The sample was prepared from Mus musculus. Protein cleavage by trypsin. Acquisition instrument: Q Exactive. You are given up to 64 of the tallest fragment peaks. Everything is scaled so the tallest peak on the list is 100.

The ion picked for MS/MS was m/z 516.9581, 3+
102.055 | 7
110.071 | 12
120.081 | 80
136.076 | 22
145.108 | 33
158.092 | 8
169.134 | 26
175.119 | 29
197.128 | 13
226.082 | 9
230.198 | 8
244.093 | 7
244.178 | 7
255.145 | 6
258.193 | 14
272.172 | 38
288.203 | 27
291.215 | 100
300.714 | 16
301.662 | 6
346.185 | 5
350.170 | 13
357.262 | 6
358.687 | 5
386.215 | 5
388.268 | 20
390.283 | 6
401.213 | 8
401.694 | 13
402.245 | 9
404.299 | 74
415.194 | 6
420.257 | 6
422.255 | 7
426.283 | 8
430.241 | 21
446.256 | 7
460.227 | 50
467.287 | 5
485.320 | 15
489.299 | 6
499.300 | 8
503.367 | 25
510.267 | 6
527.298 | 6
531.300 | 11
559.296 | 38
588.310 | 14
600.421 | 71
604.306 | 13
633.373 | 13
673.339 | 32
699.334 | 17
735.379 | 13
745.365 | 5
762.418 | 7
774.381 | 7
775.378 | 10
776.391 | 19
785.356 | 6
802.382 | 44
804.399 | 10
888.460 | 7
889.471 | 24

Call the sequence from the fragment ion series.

The neutral mass calculated from the precursor m/z 516.9581 and charge 3+ is 1547.852 Da.

y series, C-terminal residue first, counted from water plus a proton (19.018):
y1 291.215: +272.197 = K(+144.10)
y2 404.299: +113.084 = L/I
y3 503.367: +99.068 = V
y4 600.421: +97.054 = P
Subtracting the last y ion from MH+: 948.44 = a gap, left open

b series, N-terminal residue first, counted from a proton (1.007):
b2 346.185: +345.178 = a gap that may be N + S, after taking off the terminal +144.10 (this step gives no order)
b3 460.227: +114.042 = N
b4 559.296: +99.069 = V
b5 673.339: +114.043 = N
b6 802.382: +129.043 = E

Given the precursor mass, the b ion at 802.382 and the y ion at 600.421 break bonds that are 147.06 apart: F

These steps get as far as [345.178]NVNEFPVLK[+144.1021], leaving the gaps open. L is written for L/I.

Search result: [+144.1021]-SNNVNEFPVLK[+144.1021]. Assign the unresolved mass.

The gap of 345.178 is [+144.1021]-SN, calculated 345.177.
The whole peptide comes to 1547.855 Da, against 1547.852 measured.

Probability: 0.99
Assigned peaks:
102.06  immonium E
120.08  immonium F
145.11  cleaved tag
169.13  int PV-CO
197.13  int PV
226.08  int NE-H2O
244.09  int NE
291.22  y1
300.71  y4++
346.19  b2
404.30  y2
460.23  b3
503.37  y3
531.30  a4
559.30  b4
600.42  y4
673.34  b5
785.36  b6-NH3
802.38  b6